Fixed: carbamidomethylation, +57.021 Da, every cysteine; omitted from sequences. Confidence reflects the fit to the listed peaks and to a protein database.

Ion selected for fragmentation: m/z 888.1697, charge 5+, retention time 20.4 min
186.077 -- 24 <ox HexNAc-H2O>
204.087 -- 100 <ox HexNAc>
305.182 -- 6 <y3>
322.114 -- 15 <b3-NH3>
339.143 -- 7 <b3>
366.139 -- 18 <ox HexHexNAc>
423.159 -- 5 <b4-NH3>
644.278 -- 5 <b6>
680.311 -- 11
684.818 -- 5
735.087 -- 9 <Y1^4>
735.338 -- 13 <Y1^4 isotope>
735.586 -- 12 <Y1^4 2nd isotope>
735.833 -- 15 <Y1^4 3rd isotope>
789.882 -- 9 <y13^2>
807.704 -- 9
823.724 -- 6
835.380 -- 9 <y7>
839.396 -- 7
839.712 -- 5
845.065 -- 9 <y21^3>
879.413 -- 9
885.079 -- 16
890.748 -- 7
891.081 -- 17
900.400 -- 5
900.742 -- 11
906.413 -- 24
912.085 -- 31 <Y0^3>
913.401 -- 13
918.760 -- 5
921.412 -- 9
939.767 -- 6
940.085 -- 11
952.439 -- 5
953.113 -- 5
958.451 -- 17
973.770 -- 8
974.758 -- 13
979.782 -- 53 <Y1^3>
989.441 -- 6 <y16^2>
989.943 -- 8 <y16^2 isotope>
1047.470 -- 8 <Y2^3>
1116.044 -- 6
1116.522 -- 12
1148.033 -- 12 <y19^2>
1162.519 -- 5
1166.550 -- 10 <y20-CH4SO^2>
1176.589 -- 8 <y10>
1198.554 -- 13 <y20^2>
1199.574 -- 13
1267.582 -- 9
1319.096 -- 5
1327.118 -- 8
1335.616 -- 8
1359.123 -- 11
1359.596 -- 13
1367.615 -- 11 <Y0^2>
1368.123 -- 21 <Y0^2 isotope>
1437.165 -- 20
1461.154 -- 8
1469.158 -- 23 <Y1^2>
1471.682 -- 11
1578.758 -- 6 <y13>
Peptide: SN(HexNAc2Hex8)HTGFLHM(ox)DCEIKGRPCCIGTK (fairly confident, 90%)
Mods: an N-glycan of composition HexNAc2Hex8 on N2 and oxidation on M9
Precursor error: +1.4 ppm
Explained intensity: 57%
Bond coverage: 9 of 22
Protein: Inactive rhomboid protein 2 (RHBDF2, Q6PJF5)
Position in protein: 583-605
Taxon: Homo sapiens
Observed mass: 4435.812 Da
Residues whose order the peaks leave open: S1-N2, G5-F6, H8-D10, C11-I13, K14-R16, P17-I20, G21-K23

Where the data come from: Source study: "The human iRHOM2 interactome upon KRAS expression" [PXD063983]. The sample originates from Homo sapiens. Sample conditions: material: cells (anti-HA immunoprecipitate); genotype: HA-iRhom2 wild type; treatment: KRAS G12V expression; medium: DMEM high glucose with 10% FBS; extract: anti-HA pull-down, on-bead tryptic digest. Digest: trypsin. Measured on Q Exactive (HCD).